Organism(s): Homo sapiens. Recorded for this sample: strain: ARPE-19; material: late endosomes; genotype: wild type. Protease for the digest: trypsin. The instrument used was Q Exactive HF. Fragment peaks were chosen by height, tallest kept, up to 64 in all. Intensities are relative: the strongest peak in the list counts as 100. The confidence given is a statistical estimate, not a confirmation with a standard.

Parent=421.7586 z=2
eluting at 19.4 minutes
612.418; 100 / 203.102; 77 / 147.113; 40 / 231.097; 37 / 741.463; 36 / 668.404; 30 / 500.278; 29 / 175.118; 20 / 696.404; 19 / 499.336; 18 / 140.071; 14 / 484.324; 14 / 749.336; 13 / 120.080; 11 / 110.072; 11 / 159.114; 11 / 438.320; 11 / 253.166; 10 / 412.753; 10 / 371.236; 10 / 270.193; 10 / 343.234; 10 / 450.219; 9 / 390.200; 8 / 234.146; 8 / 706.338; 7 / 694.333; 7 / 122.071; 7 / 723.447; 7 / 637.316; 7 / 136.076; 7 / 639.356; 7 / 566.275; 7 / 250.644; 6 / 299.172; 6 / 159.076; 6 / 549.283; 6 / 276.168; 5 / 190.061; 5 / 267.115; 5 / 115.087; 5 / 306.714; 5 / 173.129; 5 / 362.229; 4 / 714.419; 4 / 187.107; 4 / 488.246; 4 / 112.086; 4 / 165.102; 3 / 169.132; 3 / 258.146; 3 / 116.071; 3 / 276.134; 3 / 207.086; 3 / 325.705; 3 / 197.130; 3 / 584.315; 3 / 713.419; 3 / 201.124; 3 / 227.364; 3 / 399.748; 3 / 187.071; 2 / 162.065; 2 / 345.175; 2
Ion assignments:
- y1, 147.113
- y3, 343.234
- y4, 499.336
- y5, 612.418
- y5²⁺, 306.714
- y6, 741.463
- y6²⁺, 371.236
- b2, 231.097
- b4, 500.278
- b4²⁺, 250.644
- b5²⁺, 299.172
- b6, 696.404
- y6-H2O, 723.447
- y6-H2O²⁺, 362.229
- a2, 203.102
- a6, 668.404
- prec-H2O²⁺, 412.753
- internal-PV-CO, 169.132
- internal-PV, 197.130
- internal-LR, 270.193
- R-NH3 immonium, 112.086
Rank 1: TELRPVK - 0.99
Formula: C37H67N11O11
Calculated monoisotopic mass: 841.5022 Da
Intensity explained: 63%
Protein: Inositol 1,4,5-trisphosphate-gated calcium channel ITPR3 (ITPR3, Q14573)
Location: 668-674
Neutral mass: 841.503 Da
Residues whose order the peaks leave open: none